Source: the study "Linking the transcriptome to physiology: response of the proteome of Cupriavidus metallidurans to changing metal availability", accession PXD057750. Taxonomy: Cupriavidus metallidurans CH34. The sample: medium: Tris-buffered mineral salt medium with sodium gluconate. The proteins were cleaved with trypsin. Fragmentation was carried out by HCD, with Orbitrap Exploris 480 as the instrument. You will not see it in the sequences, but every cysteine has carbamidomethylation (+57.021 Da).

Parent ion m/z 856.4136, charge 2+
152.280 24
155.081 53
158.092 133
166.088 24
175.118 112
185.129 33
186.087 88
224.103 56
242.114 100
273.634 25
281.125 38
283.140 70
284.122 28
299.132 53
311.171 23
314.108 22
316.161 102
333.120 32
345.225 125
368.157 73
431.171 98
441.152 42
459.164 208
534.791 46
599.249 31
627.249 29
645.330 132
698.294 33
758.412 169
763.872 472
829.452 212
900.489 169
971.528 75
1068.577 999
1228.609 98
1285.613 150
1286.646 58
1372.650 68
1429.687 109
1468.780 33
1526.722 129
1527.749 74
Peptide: NAPGSGCPAAALANDVAR (firm, 99%)
Modifications: only the fixed ones
Elemental formula: C69H114N24O25S
Calculated mass: 1710.8108 Da
Explained intensity: 80%
Cleavages seen: 12 of 17
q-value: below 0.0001
Organism: Cupriavidus metallidurans
Neutral mass: 1710.813 Da
Ion assignments: 155.081 internal PG, 158.092 a2, 175.118 y1, 185.129 internal AL, 186.087 b2, 224.103 internal PGS-H2O, 242.114 internal PGS, 283.140 b3, 299.132 internal PGSG, 311.171 internal PAAA, 345.225 y3, 459.164 internal PGSGC, 534.791 y11^2+, 645.330 y6, 758.412 y7, 763.872 y16^2+, 829.452 y8, 900.489 y9, 971.528 y10, 1068.577 y11, 1228.609 y12, 1372.650 y14, 1429.687 y15, 1526.722 y16